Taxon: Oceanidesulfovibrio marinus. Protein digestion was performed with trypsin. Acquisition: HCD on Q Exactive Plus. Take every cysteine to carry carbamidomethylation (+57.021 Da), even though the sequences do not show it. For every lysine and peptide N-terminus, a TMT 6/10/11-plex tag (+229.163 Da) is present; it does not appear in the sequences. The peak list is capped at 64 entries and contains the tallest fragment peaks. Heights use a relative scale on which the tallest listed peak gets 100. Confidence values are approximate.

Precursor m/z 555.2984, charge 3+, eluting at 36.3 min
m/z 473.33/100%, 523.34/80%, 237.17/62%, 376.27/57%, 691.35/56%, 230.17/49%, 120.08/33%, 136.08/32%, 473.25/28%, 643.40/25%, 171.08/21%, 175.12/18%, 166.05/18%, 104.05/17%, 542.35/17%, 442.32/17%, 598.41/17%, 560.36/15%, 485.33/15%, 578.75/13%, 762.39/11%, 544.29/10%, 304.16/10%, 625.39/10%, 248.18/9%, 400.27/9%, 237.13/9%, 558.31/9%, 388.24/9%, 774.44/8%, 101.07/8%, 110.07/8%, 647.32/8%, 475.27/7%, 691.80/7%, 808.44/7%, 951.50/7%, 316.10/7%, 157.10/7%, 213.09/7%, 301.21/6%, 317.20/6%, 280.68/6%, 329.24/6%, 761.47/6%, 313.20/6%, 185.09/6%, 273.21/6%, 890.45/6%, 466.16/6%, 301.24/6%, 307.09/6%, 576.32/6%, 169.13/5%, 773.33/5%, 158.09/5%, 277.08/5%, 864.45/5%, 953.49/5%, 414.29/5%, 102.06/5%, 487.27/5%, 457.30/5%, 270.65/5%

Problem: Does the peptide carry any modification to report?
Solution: No, none to report.

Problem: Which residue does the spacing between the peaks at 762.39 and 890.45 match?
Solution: The two peaks differ by 128.06; this matches glutamine (Q), residue mass 128.06.

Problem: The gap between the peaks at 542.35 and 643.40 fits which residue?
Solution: A gap of 101.05 fits threonine (T), residue mass 101.05.

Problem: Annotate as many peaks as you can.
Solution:
101.07  immonium Q
104.05  immonium M
120.08  immonium F
158.09  y1-NH3
175.12  y1
230.17  cleaved tag
237.13  y5(2+)
273.21  a1
301.21  b1
414.29  b2
473.25  y5
542.35  b3
544.29  y6
625.39  b4-H2O
643.40  b4
691.35  y7
762.39  y8
774.44  b5
890.45  y9

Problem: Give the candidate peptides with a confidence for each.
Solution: ALQTMQAFAPSGGR, 0.99